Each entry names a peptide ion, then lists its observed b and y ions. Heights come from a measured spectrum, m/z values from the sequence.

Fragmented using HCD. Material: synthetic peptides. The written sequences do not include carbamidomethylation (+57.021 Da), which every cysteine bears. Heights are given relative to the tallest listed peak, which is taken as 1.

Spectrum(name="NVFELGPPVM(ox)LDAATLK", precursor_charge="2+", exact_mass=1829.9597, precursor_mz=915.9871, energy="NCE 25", ms2=[(147.113,0.030,"y1"),(214.119,0.200,"b2"),(260.197,0.030,"y2"),(361.187,0.190,"b3"),(361.245,0.040,"y3"),(432.282,0.020,"y4"),(489.270,0.010,"y9²⁺"),(490.230,0.430,"b4"),(503.319,0.030,"y5"),(586.323,0.350,"y11²⁺"),(603.314,0.170,"b5"),(614.834,0.090,"y12²⁺"),(618.346,0.020,"y6"),(660.335,0.280,"b6"),(671.376,0.120,"y13²⁺"),(731.430,0.030,"y7"),(735.897,0.030,"y14²⁺"),(757.388,0.020,"b7"),(809.431,0.140,"y15²⁺"),(858.966,0.020,"y16²⁺"),(878.465,0.040,"y8"),(953.509,0.010,"b9"),(1074.586,0.070,"y10"),(1100.544,0.010,"b10"),(1171.639,1.000,"y11"),(1228.661,0.910,"y12"),(1341.745,0.230,"y13"),(1470.787,0.080,"y14"),(1617.856,0.040,"y15")])

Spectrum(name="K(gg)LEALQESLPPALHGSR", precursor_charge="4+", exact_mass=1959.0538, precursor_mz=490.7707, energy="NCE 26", ms2=[(278.824,0.050,"y8³⁺"),(319.172,0.020,"y3"),(335.200,0.020,"b5²⁺"),(356.229,0.020,"b2"),(369.206,0.090,"y7²⁺"),(399.229,0.030,"b6²⁺"),(417.733,1.000,"y8²⁺"),(431.230,0.010,"y12³⁺"),(456.231,0.020,"y4"),(463.751,0.030,"b7²⁺"),(474.275,0.050,"y9²⁺"),(485.272,0.030,"b3"),(507.267,0.020,"b8²⁺"),(517.791,0.050,"y10²⁺"),(556.309,0.160,"b4"),(569.315,0.020,"y5"),(573.313,0.050,"y16³⁺"),(582.312,0.090,"y11²⁺"),(640.353,0.020,"y6"),(669.393,0.180,"b5"),(737.405,0.090,"y7"),(738.402,0.040,"y14²⁺"),(797.452,0.060,"b6"),(834.458,0.100,"y8"),(926.494,0.010,"b7"),(1013.526,0.020,"b8")])

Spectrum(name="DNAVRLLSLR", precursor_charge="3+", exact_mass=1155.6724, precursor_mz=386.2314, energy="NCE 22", ms2=[(175.119,0.030,"y1"),(188.121,0.020,"y3²⁺"),(230.077,0.160,"b2"),(244.663,0.010,"y4²⁺"),(288.203,0.030,"y2"),(301.114,0.030,"b3"),(375.235,0.440,"y3"),(379.256,0.360,"y6²⁺"),(428.790,0.400,"y7²⁺"),(464.309,1.000,"y8²⁺"),(488.319,0.090,"y4"),(521.330,0.090,"y9²⁺"),(556.284,0.020,"b5"),(601.403,0.030,"y5"),(669.368,0.020,"b6")])

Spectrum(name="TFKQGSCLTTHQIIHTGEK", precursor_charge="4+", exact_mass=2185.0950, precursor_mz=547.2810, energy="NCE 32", ms2=[(147.113,0.340,"y1"),(249.123,0.110,"b2"),(286.145,0.070,"y5²⁺"),(333.177,0.230,"y3"),(434.225,0.440,"y4"),(531.788,0.510,"y9²⁺"),(571.283,0.630,"y5"),(582.312,0.480,"y10²⁺"),(632.836,1.000,"y11²⁺"),(646.667,0.990,"y17³⁺"),(649.330,0.110,"b6"),(684.367,0.460,"y6"),(689.378,0.800,"y12²⁺"),(695.333,0.380,"b12²⁺"),(695.690,0.220,"y18³⁺"),(751.875,0.130,"b13²⁺"),(769.393,0.460,"y13²⁺"),(797.452,0.340,"y7"),(812.909,0.100,"y14²⁺"),(841.420,0.430,"y15²⁺"),(905.449,0.450,"y16²⁺"),(925.510,0.280,"y8")])

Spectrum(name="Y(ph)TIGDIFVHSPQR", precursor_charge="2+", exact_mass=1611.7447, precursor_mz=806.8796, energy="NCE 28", ms2=[(175.119,0.250,"y1"),(345.085,0.330,"b2"),(400.230,0.540,"y3"),(487.262,0.790,"y4"),(578.299,0.790,"y10²⁺"),(624.321,1.000,"y5"),(630.217,0.220,"b5"),(634.841,0.680,"y11²⁺"),(685.365,0.200,"y12²⁺"),(723.390,0.640,"y6"),(743.301,0.090,"b6"),(870.458,0.920,"y7"),(890.370,0.090,"b7"),(983.542,0.380,"y8"),(1126.497,0.360,"b9"),(1155.591,0.850,"y10"),(1268.675,0.080,"y11")])

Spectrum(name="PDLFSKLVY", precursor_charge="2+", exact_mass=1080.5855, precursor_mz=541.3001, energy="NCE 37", ms2=[(182.081,0.440,"y1"),(213.087,1.000,"b2"),(281.150,0.140,"y2"),(326.171,0.380,"b3"),(344.687,0.020,"b6²⁺"),(401.229,0.100,"b7²⁺"),(450.763,0.030,"b8²⁺"),(473.239,0.160,"b4"),(522.329,0.070,"y4"),(560.271,0.090,"b5"),(609.361,0.100,"y5"),(688.366,0.090,"b6"),(756.429,0.080,"y6"),(801.451,0.170,"b7"),(869.513,0.040,"y7"),(900.519,0.030,"b8"),(984.540,0.040,"y8")])

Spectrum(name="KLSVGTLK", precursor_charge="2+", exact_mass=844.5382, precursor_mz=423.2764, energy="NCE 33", ms2=[(147.113,0.683,"y1"),(242.186,0.159,"b2"),(260.197,0.794,"y2"),(329.218,0.032,"b3"),(361.245,0.079,"y3"),(418.266,0.254,"y4"),(485.308,0.032,"b5"),(517.334,0.159,"y5"),(586.356,0.191,"b6"),(604.366,1.000,"y6"),(699.440,0.127,"b7"),(717.451,0.746,"y7")])

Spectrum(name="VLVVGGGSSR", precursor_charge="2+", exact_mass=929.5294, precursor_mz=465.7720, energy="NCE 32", ms2=[(175.119,0.060,"y1"),(213.160,0.890,"b2"),(310.162,0.020,"y7²⁺"),(312.228,0.240,"b3"),(349.183,0.010,"y3"),(406.204,0.030,"y4"),(463.226,0.130,"y5"),(520.247,1.000,"y6"),(619.316,0.870,"y7"),(718.384,0.730,"y8"),(831.468,0.070,"y9")])

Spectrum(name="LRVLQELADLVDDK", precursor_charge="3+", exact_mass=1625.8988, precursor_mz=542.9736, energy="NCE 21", ms2=[(147.113,0.010,"y1"),(262.140,0.060,"y2"),(270.192,0.020,"b2"),(295.163,0.020,"y5²⁺"),(305.705,0.110,"b5²⁺"),(352.677,0.030,"y6²⁺"),(369.261,0.020,"b3"),(370.227,0.340,"b6²⁺"),(377.167,0.120,"y3"),(388.195,0.100,"y7²⁺"),(426.769,0.430,"b7²⁺"),(444.737,0.100,"y8²⁺"),(462.287,0.210,"b8²⁺"),(476.235,0.300,"y4"),(482.345,0.100,"b4"),(509.259,0.020,"y9²⁺"),(519.801,0.180,"b9²⁺"),(576.343,0.070,"b10²⁺"),(589.319,0.190,"y5"),(610.404,0.120,"b5"),(625.877,0.020,"b11²⁺"),(704.346,0.710,"y6"),(739.446,0.730,"b6"),(775.383,1.000,"y7"),(852.530,0.170,"b7"),(888.467,0.150,"y8"),(923.567,0.040,"b8"),(1017.510,0.100,"y9"),(1038.594,0.100,"b9"),(1151.678,0.010,"b10")])